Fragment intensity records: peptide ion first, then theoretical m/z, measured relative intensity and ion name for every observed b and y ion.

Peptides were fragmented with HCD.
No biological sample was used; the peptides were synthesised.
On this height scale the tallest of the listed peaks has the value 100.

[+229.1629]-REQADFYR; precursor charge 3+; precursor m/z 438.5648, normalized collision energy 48
175.12: 100 <y1>
193.64: 23 <b1(2+)>
258.16: 14 <b2(2+)>
322.19: 19 <b3(2+)>
338.18: 30 <y2>
357.71: 7 <b4(2+)>
386.27: 5 <b1>
415.22: 48 <b5(2+)>
485.25: 48 <y3>
515.31: 44 <b2>
600.28: 12 <y4>
643.37: 4 <b3>
671.31: 10 <y5>
714.41: 3 <b4>
799.37: 2 <y6>
829.44: 6 <b5>
928.42: 2 <y7>

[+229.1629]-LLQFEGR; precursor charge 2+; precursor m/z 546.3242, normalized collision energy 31
175.12: 21 <y1>
232.14: 100 <y2>
343.25: 32 <b1>
361.18: 2 <y3>
456.34: 23 <b2>
508.25: 9 <y4>
584.40: 44 <b3>
636.31: 12 <y5>
731.47: 35 <b4>
749.39: 40 <y6>
860.51: 97 <b5>
917.53: 19 <b6>

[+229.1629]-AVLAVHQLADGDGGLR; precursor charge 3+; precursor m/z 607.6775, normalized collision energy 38
175.12: 16 <y1>
301.21: 9 <b1>
400.28: 19 <b2>
402.25: 57 <y4>
410.77: 28 <b6(2+)>
474.80: 38 <b7(2+)>
513.36: 33 <b3>
517.27: 2 <y5>
531.34: 5 <b8(2+)>
566.86: 3 <b9(2+)>
569.78: 6 <y11(2+)>
574.29: 46 <y6>
584.40: 100 <b4>
624.37: 2 <b10(2+)>
683.47: 91 <b5>
689.32: 15 <y7>
710.39: 1 <b12(2+)>
760.36: 35 <y8>
767.41: 2 <b14(2+)>
820.52: 6 <b6>
873.44: 35 <y9>
1001.50: 14 <y10>
1138.56: 3 <y11>

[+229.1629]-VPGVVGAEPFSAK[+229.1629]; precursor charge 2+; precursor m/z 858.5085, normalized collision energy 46
329.24: 100 <b1>
376.28: 55 <y1>
426.29: 4 <b2>
447.31: 28 <y2>
483.31: 24 <b3>
534.34: 33 <y3>
582.38: 14 <b4>
681.41: 11 <y4>
738.47: 5 <b6>
778.47: 41 <y5>
809.51: 3 <b7>
907.51: 3 <y6>
938.55: 1 <b8>
978.55: 1 <y7>
1035.57: 4 <y8>
1134.64: 1 <y9>